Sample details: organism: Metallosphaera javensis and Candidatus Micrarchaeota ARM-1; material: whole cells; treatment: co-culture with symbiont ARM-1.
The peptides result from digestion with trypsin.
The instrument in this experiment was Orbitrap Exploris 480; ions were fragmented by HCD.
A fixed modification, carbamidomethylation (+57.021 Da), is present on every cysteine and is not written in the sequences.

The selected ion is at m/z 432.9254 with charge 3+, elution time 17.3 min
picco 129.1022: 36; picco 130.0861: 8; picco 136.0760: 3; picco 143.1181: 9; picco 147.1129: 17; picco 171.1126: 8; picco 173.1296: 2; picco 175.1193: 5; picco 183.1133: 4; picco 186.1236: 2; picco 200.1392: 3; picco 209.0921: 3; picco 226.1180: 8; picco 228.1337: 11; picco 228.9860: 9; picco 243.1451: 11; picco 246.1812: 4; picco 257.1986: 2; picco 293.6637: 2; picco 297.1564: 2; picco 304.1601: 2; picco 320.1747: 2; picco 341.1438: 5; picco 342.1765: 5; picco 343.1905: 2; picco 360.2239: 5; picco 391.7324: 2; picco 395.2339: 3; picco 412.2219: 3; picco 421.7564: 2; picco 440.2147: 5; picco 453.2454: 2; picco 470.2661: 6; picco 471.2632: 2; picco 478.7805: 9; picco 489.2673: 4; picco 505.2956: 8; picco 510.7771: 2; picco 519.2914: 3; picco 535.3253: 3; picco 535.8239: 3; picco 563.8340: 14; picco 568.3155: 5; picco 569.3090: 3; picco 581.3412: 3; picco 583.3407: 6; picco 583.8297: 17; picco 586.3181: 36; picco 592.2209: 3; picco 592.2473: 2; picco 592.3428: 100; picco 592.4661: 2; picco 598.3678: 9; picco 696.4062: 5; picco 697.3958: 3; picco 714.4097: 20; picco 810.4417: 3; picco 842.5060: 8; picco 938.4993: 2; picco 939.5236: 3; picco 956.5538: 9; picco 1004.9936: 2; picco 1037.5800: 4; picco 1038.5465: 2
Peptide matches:
1. IGGINKKPENVK | near certain, 99%
PTMs: none; Mass error: -1.4 ppm; Share of listed intensity explained: 79%; Bond coverage: 11 of 11; Order not shown by the fragments: none
Annotation: 129.1022 is y1-H2O+, 130.0861 is y1-NH3+, 143.1181 is a2+, 147.1129 is y1+, 171.1126 is b2+, 200.1392 is a3+, 228.1337 is b3+, 243.1451 is int NK, 246.1812 is y2+, 257.1986 is int KK, 293.6637 is y5++, 341.1438 is int PEN, 342.1765 is int GGIN, 360.2239 is y3+, 395.2339 is y11+++, 421.7564 is y7++, 440.2147 is int PENV, 470.2661 is y8-NH3++, 478.7805 is y8++, 489.2673 is y4+, 535.3253 is y9++, 535.8239 is y9++ 13C, 563.8340 is y10++, 568.3155 is y5-H2O+, 583.3407 is y11-H2O++, 583.8297 is y11-NH3++, 586.3181 is y5+, 592.3428 is y11++, 696.4062 is y6-H2O+, 697.3958 is y6-NH3+, 714.4097 is y6+, 842.5060 is y7+, 939.5236 is y8-NH3+, 956.5538 is y8+